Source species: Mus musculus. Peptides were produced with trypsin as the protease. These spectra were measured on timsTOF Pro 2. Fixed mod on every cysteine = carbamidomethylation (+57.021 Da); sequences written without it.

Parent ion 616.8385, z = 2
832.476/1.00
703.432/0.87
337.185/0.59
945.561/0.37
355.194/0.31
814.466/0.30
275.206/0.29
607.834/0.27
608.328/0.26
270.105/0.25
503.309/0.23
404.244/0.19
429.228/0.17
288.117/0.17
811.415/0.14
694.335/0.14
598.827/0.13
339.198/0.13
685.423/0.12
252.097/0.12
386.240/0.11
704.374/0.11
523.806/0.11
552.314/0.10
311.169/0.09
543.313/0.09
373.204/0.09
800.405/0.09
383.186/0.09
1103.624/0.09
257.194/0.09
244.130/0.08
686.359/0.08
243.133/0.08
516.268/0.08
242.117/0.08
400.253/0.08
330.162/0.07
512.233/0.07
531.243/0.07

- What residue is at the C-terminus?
  It is lysine (K).

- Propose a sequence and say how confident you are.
  EGTLESIVEKK
Confidence: 0.99
Next best: none close

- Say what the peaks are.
  832.48 y7, 703.43 y6, 945.56 y8, 814.47 y7-H2O, 275.21 y2, 607.83 prec-H2O 2+, 608.33 prec-NH3 2+, 270.11 b3-H2O, 503.31 y4, 404.24 y3, 288.12 b3, 811.42 b8-H2O, 685.42 y6-H2O, 386.24 y3-H2O, 523.81 y9 2+, 552.31 y10 2+, 543.31 y10-H2O 2+, 383.19 b4-H2O, 1103.62 y10, 257.19 y2-H2O, 243.13 internal-LE, 330.16 internal-LES, 512.23 b5-H2O

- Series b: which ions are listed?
  b3.

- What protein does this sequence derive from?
  Resistin-like gamma (Retnlg, Q8K426), residues 30 to 40.

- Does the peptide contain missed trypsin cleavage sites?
  Cleavage did not occur after K10; the total is 1.